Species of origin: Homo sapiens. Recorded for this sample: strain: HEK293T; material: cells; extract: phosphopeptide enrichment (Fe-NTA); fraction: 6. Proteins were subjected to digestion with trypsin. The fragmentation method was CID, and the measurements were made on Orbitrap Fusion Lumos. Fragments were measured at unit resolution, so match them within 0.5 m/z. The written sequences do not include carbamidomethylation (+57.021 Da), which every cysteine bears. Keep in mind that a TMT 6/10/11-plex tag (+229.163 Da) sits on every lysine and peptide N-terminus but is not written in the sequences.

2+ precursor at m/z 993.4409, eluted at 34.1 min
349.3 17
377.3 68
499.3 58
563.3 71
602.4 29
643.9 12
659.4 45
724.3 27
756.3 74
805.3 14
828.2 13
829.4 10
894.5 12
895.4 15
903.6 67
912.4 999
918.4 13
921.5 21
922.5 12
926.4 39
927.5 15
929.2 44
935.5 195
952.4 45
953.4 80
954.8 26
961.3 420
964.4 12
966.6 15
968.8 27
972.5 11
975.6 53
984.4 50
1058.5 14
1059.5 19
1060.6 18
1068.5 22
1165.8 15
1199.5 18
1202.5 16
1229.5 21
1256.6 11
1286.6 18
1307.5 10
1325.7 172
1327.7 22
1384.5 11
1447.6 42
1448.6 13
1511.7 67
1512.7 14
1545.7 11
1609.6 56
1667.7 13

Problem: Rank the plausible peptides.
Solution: FPQGPPSQMGS[Phospho]PM[Oxidation]GSR
Reliability: confident

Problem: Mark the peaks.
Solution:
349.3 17 a1
377.3 68 b1
499.3 58 ?
563.3 71 y5
602.4 29 b3
643.9 12 ?
659.4 45 b4
724.3 27 ?
756.3 74 ?
805.3 14 ?
828.2 13 ?
829.4 10 ?
894.5 12 ?
895.4 15 ?
903.6 67 ?
912.4 999 a7
918.4 13 ?
921.5 21 ?
922.5 12 ?
926.4 39 ?
927.5 15 ?
929.2 44 ?
935.5 195 ?
952.4 45 ?
953.4 80 ?
954.8 26 ?
961.3 420 ?
964.4 12 ?
966.6 15 ?
968.8 27 ?
972.5 11 ?
975.6 53 ?
984.4 50 precursor-18^2
1058.5 14 ?
1059.5 19 ?
1060.6 18 ?
1068.5 22 b8
1165.8 15 ?
1199.5 18 ?
1202.5 16 ?
1229.5 21 y12-98
1256.6 11 b10
1286.6 18 y13-98
1307.5 10 ?
1325.7 172 b11-98
1327.7 22 y12
1384.5 11 ?
1447.6 42 ?
1448.6 13 ?
1511.7 67 y15-98
1512.7 14 y15-98 iso1
1545.7 11 ?
1609.6 56 y15
1667.7 13 b13

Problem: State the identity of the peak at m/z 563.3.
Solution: m/z 563.3 = y5; the last 5 residues (PMGSR), charge 1+.

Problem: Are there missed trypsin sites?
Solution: None present.